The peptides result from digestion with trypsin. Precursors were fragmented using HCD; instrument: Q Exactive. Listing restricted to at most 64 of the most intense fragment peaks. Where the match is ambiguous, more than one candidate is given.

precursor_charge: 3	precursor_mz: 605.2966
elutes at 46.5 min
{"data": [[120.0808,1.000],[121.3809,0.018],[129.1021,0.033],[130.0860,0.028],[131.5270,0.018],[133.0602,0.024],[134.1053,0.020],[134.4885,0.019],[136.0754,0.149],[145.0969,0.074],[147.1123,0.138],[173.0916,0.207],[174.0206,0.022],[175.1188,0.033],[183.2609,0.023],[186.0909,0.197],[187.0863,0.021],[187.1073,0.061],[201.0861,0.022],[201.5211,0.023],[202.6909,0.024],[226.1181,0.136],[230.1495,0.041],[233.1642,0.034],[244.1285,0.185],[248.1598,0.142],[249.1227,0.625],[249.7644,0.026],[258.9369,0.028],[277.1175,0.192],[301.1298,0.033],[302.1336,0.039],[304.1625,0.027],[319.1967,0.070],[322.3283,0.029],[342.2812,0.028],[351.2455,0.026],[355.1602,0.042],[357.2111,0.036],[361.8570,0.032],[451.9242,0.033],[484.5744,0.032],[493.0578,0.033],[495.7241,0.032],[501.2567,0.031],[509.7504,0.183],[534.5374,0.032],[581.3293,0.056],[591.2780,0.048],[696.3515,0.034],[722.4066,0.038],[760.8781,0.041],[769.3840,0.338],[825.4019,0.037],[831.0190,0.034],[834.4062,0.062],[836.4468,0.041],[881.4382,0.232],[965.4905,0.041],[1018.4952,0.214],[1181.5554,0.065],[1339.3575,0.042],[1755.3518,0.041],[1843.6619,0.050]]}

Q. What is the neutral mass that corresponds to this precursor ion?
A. Result 1812.868 Da; calc: (m/z − 1.00728) × 3.

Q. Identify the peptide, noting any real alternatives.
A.
* FEGSVLYHGQDVYATK, 99%

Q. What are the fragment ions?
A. 120.0808 (F immonium); 129.1021 (y1-H2O+); 130.0860 (y1-NH3+); 136.0754 (Y immonium); 147.1123 (y1+); 187.1073 (SV internal); 230.1495 (y2-H2O+); 248.1598 (y2+); 249.1227 (a2+); 277.1175 (b2+); 301.1298 (YH internal); 319.1967 (y3+); 357.2111 (GSVL internal); 509.7504 (y9++); 581.3293 (y5+); 591.2780 (y10++); 696.3515 (y6+); 760.8781 (y14-NH3++); 769.3840 (y14++); 881.4382 (y8+); 1018.4952 (y9+); 1181.5554 (y10+)
Probable second peptide in the scan: TAAENDFVTLK [z=2] - 173.0916 (b2+); 244.1285 (b3+); 722.4066 (y6+); 836.4468 (y7+); 965.4905 (y8+)